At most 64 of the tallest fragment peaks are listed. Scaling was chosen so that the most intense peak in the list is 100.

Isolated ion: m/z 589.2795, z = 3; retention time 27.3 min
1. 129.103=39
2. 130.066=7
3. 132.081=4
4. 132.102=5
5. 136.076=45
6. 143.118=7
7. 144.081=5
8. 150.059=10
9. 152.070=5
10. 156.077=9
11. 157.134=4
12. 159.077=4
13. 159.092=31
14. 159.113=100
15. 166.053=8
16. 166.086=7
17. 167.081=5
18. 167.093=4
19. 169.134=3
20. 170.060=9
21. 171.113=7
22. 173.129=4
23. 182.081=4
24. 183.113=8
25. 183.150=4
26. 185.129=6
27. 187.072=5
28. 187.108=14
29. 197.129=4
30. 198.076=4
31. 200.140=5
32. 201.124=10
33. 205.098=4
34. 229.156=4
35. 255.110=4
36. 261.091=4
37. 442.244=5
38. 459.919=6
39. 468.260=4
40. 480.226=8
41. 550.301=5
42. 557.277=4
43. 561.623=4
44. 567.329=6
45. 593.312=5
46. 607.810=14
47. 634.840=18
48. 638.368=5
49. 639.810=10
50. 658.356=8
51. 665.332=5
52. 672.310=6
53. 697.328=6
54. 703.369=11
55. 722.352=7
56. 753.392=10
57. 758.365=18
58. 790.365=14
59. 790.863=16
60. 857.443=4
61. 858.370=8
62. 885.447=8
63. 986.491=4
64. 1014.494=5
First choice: SVWDDRVADELSRAM[Oxidation]
Confidence in the match: very high
Modified residues: oxidation on M15; Elemental formula: C73H116N22O27S; Calculated mass: 1764.8101 Da; Mass error: +3.7 ppm; Explained intensity: 42%; Backbone bonds with an ion: 7 of 14; Organism: Nitrospira moscoviensis; Cleavage: one end was not made by the enzyme
Fragment matches:
1. 129.103=39 ?
2. 130.066=7 ?
3. 132.081=4 ?
4. 132.102=5 ?
5. 136.076=45 ?
6. 143.118=7 ?
7. 144.081=5 ?
8. 150.059=10 ?
9. 152.070=5 ?
10. 156.077=9 ?
11. 157.134=4 ?
12. 159.077=4 ?
13. 159.092=31 imm(W)
14. 159.113=100 a2
15. 166.053=8 y1
16. 166.086=7 ?
17. 167.081=5 ?
18. 167.093=4 ?
19. 169.134=3 ?
20. 170.060=9 ?
21. 171.113=7 ?
22. 173.129=4 ?
23. 182.081=4 ?
24. 183.113=8 ?
25. 183.150=4 ?
26. 185.129=6 ?
27. 187.072=5 ?
28. 187.108=14 b2
29. 197.129=4 ?
30. 198.076=4 ?
31. 200.140=5 ?
32. 201.124=10 ?
33. 205.098=4 ?
34. 229.156=4 ?
35. 255.110=4 ?
36. 261.091=4 ?
37. 442.244=5 int. DRVA
38. 459.919=6 ?
39. 468.260=4 ?
40. 480.226=8 y4
41. 550.301=5 ?
42. 557.277=4 ?
43. 561.623=4 ?
44. 567.329=6 ?
45. 593.312=5 y5
46. 607.810=14 y11-CH4SO^2
47. 634.840=18 ?
48. 638.368=5 ?
49. 639.810=10 y11^2
50. 658.356=8 y6-CH4SO
51. 665.332=5 ?
52. 672.310=6 ?
53. 697.328=6 y12^2
54. 703.369=11 ?
55. 722.352=7 y6
56. 753.392=10 ?
57. 758.365=18 y13-CH4SO^2
58. 790.365=14 y13^2
59. 790.863=16 y13^2 isotope
60. 857.443=4 ?
61. 858.370=8 ?
62. 885.447=8 ?
63. 986.491=4 ?
64. 1014.494=5 ?

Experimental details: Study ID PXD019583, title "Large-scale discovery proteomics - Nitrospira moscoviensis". Taxon: Nitrospira moscoviensis. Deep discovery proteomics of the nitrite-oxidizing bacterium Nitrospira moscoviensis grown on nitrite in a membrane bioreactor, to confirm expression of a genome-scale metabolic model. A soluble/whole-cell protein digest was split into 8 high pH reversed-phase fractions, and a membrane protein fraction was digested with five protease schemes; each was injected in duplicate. Recorded for this sample: strain: M-1; genome: NZ_CP011801.1; material: cells; medium: NOB mineral salts medium with nitrite; setting: membrane bioreactor, steady state; extract: membrane protein fraction (DDM solubilised). Digested with chymotrypsin. Note that the instrument was Q Exactive.